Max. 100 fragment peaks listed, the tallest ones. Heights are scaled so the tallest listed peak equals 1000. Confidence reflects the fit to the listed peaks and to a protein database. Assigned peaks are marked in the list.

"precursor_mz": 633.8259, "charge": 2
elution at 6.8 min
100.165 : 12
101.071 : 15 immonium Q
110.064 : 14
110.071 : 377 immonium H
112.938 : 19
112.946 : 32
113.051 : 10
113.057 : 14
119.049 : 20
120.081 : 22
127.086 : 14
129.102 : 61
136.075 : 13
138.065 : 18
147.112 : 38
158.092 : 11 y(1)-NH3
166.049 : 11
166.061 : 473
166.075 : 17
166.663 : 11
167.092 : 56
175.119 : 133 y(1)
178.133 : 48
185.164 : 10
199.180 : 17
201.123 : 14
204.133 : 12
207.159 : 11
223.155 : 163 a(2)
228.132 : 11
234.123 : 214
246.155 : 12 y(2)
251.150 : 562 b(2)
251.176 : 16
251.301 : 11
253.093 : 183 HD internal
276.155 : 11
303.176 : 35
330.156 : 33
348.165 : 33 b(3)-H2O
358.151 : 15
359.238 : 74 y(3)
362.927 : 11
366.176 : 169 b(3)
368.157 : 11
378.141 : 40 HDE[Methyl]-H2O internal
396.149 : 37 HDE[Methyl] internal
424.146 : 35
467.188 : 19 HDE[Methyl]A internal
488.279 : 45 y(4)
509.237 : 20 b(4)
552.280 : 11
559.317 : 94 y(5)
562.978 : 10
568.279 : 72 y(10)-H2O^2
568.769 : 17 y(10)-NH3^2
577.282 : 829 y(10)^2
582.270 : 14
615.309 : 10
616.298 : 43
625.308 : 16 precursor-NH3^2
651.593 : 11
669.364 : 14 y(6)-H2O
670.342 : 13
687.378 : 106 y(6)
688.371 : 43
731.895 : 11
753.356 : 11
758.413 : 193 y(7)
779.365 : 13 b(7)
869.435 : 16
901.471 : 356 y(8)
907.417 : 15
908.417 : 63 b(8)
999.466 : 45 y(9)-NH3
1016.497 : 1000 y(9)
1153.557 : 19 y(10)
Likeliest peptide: IHDE[Methyl]AQAELAR (prob. 0.90)
Modified residues: methylation on E4 | Elemental formula: C53H87N17O19 | Precursor mass error: +0.7 ppm | Explained intensity: 75% | Bonds covered: 10 of 10 | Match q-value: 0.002 | From protein: Major vault protein alpha (mvpA, P34118) | Location: 667-677 | Measured neutral mass: 1265.637 Da

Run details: The study covers Dictyostelium discoideum and Salmonella enterica subsp. enterica serovar Typhimurium str. 14028S. Experimental condition: fraction: gel slice 3. Cleavage enzyme: trypsin. Fragment spectra were generated by HCD and measured on Q Exactive.